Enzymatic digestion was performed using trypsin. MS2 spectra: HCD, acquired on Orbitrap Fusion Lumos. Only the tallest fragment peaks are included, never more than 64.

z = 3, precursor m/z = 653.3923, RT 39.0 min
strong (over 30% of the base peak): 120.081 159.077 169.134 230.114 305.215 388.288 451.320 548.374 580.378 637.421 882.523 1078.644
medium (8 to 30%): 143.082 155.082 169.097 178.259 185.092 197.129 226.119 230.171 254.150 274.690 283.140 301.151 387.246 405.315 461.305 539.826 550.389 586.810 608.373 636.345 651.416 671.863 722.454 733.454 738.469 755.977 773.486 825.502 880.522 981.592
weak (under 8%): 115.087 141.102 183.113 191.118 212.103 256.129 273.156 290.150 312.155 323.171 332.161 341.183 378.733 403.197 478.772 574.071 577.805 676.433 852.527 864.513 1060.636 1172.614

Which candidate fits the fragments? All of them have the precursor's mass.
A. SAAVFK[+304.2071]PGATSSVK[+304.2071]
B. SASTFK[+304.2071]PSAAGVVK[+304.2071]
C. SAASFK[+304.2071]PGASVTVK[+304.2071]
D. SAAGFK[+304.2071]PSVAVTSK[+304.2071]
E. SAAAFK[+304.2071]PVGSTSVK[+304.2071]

Answer: E
b and y ions matched to peaks: 6 for A, 3 for B, 4 for C, 4 for D and 14 for E.

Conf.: 99%
Ions assigned:
y1 +K[+304.2071] 451.320
y2 +V 550.389
y3 +S 637.421
y4 +T 738.469
y5 +S 825.502
y6 +G 882.523
y7 +V 981.592
y8 +P 1078.644
y8^2 539.826
y9^2 +K[+304.2071] 755.977
b2 +SA 159.077
b3 +A 230.114
b4 +A 301.151
b6 +FK[+304.2071] 880.522
y6-H2O 864.513
y8-H2O 1060.636
b3-H2O 212.103
b4-H2O 283.140
a4 273.156
a6 852.527
internal-AA-CO 115.087
internal-AA 143.082
internal-PV-CO 169.134
internal-PV 197.129
internal-PVG 254.150
internal-AAF 290.150
internal-PVGS 341.183
internal-FK[+304.2071] 580.378
internal-AFK[+304.2071] 651.416
internal-AAFK[+304.2071] 722.454
imm. F 120.081
whole tag 305.215